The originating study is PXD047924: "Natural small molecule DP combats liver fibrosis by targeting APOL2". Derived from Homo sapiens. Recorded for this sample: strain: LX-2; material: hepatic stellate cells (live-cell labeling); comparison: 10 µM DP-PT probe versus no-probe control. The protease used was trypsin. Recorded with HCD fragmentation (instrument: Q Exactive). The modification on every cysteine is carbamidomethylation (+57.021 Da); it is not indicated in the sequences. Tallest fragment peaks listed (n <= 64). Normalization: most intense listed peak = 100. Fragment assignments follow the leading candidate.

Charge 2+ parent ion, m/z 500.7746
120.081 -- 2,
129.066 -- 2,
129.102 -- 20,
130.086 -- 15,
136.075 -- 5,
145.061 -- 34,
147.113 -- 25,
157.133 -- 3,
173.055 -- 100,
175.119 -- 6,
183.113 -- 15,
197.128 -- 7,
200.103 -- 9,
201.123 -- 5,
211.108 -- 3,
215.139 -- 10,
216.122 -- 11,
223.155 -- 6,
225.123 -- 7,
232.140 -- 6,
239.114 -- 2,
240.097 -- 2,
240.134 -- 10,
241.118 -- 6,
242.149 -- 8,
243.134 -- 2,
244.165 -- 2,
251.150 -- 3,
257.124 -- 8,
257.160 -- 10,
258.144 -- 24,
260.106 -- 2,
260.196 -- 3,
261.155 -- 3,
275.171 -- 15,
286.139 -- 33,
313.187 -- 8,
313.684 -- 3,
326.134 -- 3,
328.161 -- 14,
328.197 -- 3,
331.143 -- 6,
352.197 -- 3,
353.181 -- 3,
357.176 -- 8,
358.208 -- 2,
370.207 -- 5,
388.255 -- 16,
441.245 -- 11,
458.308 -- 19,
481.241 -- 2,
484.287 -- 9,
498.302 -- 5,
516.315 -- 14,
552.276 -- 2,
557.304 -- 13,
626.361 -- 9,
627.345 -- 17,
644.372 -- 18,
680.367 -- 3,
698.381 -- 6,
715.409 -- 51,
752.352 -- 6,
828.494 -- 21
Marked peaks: y(1) at 147.113; y(2) at 275.171; y(3) at 388.255; y(4) at 516.315; y(5) at 644.372; y(6) at 715.409; y(6)^2 at 358.208; y(7) at 828.494; b(1) at 173.055; b(2) at 286.139; b(3) at 357.176; y(1)-18 at 129.102; y(1)-17 at 130.086; y(2)-18 at 257.160; y(4)-18 at 498.302; y(5)-17 at 627.345; y(6)-17 at 698.381; a(1) at 145.061; a(2) at 258.144; int(AQ) at 200.103; int(QI) at 242.149; int(QQ) at 257.124; int(LAQ) at 313.187; int(AQQ) at 328.161; int(QQI) at 370.207; int(LAQQ) at 441.245
Plausible peptides: {"[Carbamyl]-ELAQQIQK": 0.90}
Chemical formula: C42H73N13O15
Calculated monoisotopic mass: 999.5349 Da
Share of listed intensity explained: 71%
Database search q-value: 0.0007
Residues whose order the peaks leave open: none